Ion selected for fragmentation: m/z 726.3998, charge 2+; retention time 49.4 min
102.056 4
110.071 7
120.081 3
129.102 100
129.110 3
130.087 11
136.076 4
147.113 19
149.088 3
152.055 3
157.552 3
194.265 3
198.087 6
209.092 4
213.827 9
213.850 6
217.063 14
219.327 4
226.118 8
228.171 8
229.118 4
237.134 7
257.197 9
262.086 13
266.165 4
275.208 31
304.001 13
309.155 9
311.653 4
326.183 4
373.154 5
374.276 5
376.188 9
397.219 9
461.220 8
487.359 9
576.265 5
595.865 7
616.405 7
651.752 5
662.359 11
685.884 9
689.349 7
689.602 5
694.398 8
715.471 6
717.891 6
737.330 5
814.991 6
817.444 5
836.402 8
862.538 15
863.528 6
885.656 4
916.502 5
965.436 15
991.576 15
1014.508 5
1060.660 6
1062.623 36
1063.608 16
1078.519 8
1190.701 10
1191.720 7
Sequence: M(+15.99)NKAEFVELVKK (prob. 0.99)
Modifications: oxidation on M1 | Monoisotopic mass: 1450.7854 Da | Precursor mass error: -0.2 ppm | Bond coverage: 10 of 11 | Protein: DNA-binding protein HU (hup, A0AAI8QHU3) | Taxon: Helicobacter cinaedi | Measured neutral mass: 1450.785 Da | Order taken from the database: M1-N2
Peak identities:
  102.056 imm E
  120.081 imm F
  129.102 y1-H2O
  130.087 y1-NH3
  147.113 y1
  198.087 b2-CH4SO
  257.197 y2-H2O
  262.086 b2
  275.208 y2
  326.183 b3-CH4SO
  373.154 b3-NH3
  374.276 y3
  376.188 internal EFV
  397.219 b4-CH4SO
  461.220 b4
  487.359 y4
  595.865 y10²⁺
  616.405 y5
  694.398 parent-CH4SO²⁺
  715.471 y6
  717.891 parent-NH3²⁺
  737.330 b6
  836.402 b7
  862.538 y7
  965.436 b8
  991.576 y8
  1062.623 y9
  1078.519 b9
  1190.701 y10

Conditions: The sample was obtained from Helicobacter cinaedi CCUG 18818 = ATCC BAA-847. Sample details: strain: ATCC BAA-847. Proteolysis was carried out with trypsin. Tandem mass spectra were obtained on Q Exactive HF.